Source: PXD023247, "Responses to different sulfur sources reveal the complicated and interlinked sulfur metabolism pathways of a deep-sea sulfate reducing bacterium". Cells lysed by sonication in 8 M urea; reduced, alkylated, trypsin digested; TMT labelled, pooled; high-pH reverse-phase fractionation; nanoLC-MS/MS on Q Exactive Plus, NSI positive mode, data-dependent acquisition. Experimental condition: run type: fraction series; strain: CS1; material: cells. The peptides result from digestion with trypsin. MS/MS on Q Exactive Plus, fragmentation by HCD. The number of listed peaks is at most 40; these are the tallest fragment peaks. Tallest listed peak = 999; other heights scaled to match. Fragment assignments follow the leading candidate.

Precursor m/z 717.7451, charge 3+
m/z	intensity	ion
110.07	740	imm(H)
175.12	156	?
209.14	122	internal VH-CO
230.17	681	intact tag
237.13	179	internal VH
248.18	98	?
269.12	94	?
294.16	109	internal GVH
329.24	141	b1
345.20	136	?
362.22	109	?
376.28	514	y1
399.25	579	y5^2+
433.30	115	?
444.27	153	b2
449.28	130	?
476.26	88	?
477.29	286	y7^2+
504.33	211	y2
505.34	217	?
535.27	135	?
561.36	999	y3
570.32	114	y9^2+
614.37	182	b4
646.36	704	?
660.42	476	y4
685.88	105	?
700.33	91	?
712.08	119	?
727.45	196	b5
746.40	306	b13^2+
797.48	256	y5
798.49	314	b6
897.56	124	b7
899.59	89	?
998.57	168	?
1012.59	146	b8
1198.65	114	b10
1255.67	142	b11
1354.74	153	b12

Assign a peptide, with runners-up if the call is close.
{"[+229.1629]-VDVALAVDADGVHVGQK[+229.1629]": 0.99}

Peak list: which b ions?
b1, b2, b4, b5, b6, b7, b8, b10, b11, b12 and b13.

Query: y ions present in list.
y1, y2, y3, y4, y5, y7 and y9.

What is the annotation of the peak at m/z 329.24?
m/z 329.24 is identified as b1, representing the first residue (V), charge 1+.